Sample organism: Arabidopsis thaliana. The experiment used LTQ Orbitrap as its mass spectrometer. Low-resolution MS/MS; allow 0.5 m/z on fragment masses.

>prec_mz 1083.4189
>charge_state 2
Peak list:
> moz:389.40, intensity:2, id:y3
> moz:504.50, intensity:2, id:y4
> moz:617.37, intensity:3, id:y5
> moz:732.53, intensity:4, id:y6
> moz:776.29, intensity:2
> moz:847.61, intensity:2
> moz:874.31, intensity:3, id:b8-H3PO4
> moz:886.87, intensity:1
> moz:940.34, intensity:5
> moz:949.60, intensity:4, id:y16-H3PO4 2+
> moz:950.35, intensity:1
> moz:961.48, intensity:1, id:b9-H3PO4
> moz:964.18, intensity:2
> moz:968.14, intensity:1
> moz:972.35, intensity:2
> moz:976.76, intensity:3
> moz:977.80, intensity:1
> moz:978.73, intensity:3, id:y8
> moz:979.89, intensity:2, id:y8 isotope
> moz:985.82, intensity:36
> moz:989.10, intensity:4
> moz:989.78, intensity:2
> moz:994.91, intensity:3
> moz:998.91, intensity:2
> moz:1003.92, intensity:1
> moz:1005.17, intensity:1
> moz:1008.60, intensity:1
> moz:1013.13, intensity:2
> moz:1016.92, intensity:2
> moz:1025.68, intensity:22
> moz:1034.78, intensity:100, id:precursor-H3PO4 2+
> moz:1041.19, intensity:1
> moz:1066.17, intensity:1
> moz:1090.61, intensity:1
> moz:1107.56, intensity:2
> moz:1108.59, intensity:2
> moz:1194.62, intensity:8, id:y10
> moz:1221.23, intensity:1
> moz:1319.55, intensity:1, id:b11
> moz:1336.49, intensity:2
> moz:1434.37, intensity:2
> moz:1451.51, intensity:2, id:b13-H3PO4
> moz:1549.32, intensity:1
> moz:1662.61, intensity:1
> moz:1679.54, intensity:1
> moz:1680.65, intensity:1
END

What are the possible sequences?
1. AVGS[Phospho]HC[Carbamidomethyl]S[Phospho]LSEMDDLDLTR [very high]

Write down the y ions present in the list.
y3, y4, y5, y6, y8 and y10.

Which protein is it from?
Alkaline/neutral invertase CINV1 (CINV1, Q9LQF2), residues 8 to 25.

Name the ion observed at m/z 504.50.
m/z 504.50 is identified as y4, representing the last 4 residues (DLTR), charge 1+.

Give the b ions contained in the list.
b11.